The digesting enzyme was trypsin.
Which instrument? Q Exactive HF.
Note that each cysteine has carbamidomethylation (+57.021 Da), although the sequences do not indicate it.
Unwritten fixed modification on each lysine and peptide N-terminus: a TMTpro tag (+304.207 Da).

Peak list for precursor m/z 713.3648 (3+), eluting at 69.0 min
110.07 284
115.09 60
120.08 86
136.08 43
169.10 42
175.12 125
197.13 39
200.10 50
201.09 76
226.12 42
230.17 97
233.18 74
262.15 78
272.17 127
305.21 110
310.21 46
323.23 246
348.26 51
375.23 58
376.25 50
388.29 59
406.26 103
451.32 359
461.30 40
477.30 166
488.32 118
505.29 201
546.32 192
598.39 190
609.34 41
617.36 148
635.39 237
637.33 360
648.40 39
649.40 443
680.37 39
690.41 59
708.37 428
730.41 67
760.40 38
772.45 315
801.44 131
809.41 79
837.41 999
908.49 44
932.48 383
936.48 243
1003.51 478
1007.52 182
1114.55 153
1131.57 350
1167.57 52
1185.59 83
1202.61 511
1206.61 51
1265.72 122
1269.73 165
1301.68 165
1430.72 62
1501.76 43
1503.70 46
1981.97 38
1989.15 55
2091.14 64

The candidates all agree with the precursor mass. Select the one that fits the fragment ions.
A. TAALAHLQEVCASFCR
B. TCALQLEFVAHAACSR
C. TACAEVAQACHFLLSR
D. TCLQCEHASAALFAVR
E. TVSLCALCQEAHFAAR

Option C.

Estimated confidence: secure, 99%
Ion assignments: 837.41 [b5] | 1202.61 [y10] | 1003.51 [y8] | 708.37 [b4] | 932.48 [y7] | 637.33 [b3] | 1131.57 [y9] | 772.45 [y6] | 110.07 [imm. H] | 936.48 [b6] | 635.39 [y5] | 1007.52 [b7] | 477.30 [b2] | 1301.68 [y11] | 1114.55 [y9-NH3] | 175.12 [y1] | 488.32 [y4] | 305.21 [intact tag] | 406.26 [b1] | 120.08 [imm. F] | 1185.59 [y10-NH3] | 809.41 [a5] | 262.15 [y2] | 201.09 [internal AE] | 1430.72 [y12] | 375.23 [y3] | 1206.61 [b9] | 200.10 [internal AQ] | 1503.70 [b11] | 908.49 [a6] | 1501.76 [y13] | 609.34 [a3] | 680.37 [a4]